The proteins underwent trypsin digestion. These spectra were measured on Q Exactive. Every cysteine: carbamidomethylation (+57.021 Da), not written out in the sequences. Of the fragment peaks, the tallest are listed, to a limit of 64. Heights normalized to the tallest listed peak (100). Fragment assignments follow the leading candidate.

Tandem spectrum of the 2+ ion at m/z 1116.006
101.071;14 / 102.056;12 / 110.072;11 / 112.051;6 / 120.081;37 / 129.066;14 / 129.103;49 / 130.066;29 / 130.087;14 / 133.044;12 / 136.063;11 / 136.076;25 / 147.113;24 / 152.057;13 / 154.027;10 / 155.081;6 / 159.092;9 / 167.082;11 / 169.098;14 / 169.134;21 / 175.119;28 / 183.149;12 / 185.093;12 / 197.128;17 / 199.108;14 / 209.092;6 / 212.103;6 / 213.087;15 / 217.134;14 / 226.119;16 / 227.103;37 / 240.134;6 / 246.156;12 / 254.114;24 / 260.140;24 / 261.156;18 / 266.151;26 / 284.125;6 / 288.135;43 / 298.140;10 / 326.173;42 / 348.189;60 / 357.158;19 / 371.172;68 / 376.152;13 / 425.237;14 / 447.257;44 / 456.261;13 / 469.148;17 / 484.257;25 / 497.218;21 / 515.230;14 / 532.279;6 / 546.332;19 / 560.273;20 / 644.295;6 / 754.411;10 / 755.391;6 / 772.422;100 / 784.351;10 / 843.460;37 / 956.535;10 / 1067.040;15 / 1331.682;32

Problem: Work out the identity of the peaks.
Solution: 147.113 y1, 261.156 y2, 348.189 y3, 447.257 y4, 546.332 y5, 772.422 y7, 843.460 y8, 956.535 y9, 1331.682 y12, 288.135 b2, 469.148 b3, 129.103 y1-18, 130.087 y1-17, 754.411 y7-18, 755.391 y7-17, 371.172 b3-98, 484.257 b4-98, 644.295 b5-98, 260.140 a2, 169.098 internal AP, 185.093 internal PD-28, 199.108 internal TP, 209.092 internal PE-18, 213.087 internal PD, 227.103 internal PE, 298.140 internal APE, 326.173 internal PEV, 376.152 internal PDY, 425.237 internal PEVV, 560.273 internal PDYLA, 102.056 immonium E, 133.044 immonium C(cam), 136.076 immonium Y, 159.092 immonium W

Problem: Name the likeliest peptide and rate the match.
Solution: TWT(ph)LCGTPDYLAPEVVSNK [strong] or TWTLCGT(ph)PDYLAPEVVSNK [very weak]
Positional isomers that this scan does not fully resolve.

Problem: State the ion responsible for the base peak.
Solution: m/z 772.422 is due to y7, that is, the last 7 residues (PEVVSNK), charge 1+.